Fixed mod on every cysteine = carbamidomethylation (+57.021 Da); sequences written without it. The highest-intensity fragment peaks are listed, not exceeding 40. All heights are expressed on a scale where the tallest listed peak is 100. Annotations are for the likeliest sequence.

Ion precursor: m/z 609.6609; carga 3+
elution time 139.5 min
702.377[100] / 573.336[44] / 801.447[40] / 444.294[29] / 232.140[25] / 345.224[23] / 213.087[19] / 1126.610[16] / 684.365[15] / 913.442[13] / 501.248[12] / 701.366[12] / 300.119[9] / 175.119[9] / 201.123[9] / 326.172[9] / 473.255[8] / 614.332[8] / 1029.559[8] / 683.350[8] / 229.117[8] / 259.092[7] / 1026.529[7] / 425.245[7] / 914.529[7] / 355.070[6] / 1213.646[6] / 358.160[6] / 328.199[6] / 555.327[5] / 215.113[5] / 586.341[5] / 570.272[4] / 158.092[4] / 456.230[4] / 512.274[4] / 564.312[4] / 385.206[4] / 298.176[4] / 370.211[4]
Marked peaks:
158.092 → y1-NH3
175.119 → y1
201.123 → internal LS
213.087 → internal PD
215.113 → y2-NH3
229.117 → internal DI
232.140 → y2
259.092 → internal EE
298.176 → internal LSP
300.119 → internal SPD
326.172 → internal PDI
328.199 → y3-NH3
345.224 → y3
358.160 → internal VEE
444.294 → y4
473.255 → a6
501.248 → b6
555.327 → y5-H2O
573.336 → y5
586.341 → a7
614.332 → b7
683.350 → b8-H2O
684.365 → y6-H2O
701.366 → b8
702.377 → y6
801.447 → y7
913.442 → b10
914.529 → y8
1026.529 → b11
1029.559 → y9
1126.610 → y10
1213.646 → y11
Best candidate: AAMGGLLSPDIVEEVLGR
Reliability: high, 99%
Formula: C79H135N21O26S
Calculated mass: 1825.9608 Da
Precursor mass error: +0.0 ppm
Share of listed intensity explained: 93%

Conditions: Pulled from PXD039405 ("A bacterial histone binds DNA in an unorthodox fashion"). Sample conditions: organism: Bdellovibrio bacteriovorus; material: cells; extract: whole cell extract; method: Q Exactive, HCD, 120 min gradient. Protease: trypsin. The data were collected using HCD fragmentation.